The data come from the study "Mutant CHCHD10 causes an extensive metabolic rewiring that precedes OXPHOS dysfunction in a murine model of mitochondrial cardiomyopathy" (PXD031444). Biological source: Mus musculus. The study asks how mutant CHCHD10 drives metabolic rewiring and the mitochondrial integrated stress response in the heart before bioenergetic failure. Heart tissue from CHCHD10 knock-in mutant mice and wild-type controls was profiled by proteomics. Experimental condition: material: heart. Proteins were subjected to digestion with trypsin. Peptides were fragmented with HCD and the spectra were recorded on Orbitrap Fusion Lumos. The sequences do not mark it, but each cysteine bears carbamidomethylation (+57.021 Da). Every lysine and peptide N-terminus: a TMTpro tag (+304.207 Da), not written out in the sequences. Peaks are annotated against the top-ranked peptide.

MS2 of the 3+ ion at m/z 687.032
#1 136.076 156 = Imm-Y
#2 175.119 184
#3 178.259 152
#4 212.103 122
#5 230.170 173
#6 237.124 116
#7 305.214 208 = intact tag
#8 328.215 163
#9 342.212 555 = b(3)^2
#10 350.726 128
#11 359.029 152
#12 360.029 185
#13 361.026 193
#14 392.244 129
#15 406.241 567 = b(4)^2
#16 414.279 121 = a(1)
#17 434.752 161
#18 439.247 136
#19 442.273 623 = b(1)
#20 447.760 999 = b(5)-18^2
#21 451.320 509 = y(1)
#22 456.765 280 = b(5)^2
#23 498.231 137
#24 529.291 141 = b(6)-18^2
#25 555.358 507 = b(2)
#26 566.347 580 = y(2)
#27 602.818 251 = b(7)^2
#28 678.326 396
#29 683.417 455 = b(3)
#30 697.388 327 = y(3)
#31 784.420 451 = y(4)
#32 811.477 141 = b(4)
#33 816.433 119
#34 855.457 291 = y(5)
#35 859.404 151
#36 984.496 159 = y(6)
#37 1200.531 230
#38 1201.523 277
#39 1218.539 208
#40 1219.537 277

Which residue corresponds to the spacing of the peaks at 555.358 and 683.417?
Delta = 128.059; match: glutamine (Q) (residue mass 128.059).

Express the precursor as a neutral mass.
It comes to 2058.074 Da, via (m/z − 1.00728) × 3.

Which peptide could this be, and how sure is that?
HLQQTYEASMDK
Certainty: confident